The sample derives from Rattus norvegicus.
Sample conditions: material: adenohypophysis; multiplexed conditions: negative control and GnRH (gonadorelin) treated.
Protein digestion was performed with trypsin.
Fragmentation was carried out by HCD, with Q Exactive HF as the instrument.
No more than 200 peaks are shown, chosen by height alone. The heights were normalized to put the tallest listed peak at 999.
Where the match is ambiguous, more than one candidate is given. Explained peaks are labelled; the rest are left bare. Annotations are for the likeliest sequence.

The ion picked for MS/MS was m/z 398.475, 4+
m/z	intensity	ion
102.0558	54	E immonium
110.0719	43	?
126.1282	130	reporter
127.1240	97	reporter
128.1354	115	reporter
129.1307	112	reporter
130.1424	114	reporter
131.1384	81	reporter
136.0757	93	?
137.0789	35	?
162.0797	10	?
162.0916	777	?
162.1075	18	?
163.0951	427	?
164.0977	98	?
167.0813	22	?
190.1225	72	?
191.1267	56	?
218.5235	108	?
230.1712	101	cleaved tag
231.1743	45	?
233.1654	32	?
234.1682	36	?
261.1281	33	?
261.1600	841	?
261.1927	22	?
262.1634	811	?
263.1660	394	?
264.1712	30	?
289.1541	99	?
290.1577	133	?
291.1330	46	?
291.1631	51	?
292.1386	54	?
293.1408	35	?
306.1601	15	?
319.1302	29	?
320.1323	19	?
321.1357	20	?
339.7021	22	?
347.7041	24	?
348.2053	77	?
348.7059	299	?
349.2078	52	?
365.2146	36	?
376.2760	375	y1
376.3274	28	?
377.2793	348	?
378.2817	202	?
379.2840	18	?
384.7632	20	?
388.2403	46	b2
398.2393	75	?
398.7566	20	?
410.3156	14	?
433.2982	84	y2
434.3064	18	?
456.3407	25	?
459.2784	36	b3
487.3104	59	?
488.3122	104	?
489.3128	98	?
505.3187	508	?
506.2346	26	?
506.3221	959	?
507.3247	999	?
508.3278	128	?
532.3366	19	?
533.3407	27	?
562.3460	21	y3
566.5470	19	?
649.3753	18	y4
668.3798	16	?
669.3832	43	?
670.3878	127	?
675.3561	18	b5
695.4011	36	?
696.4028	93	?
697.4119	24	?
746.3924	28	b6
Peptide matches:
- [+229.1629]-TGASEAVPSEGK[+229.1629], probability 0.90
Chemical formula: C62[13C]8H117N15[15N]2O24
Cleavages seen: 8 of 11
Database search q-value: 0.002
Precursor neutral mass: 1589.871 Da
Residues whose order the peaks leave open: T1-G2, S4-E5, V7-P8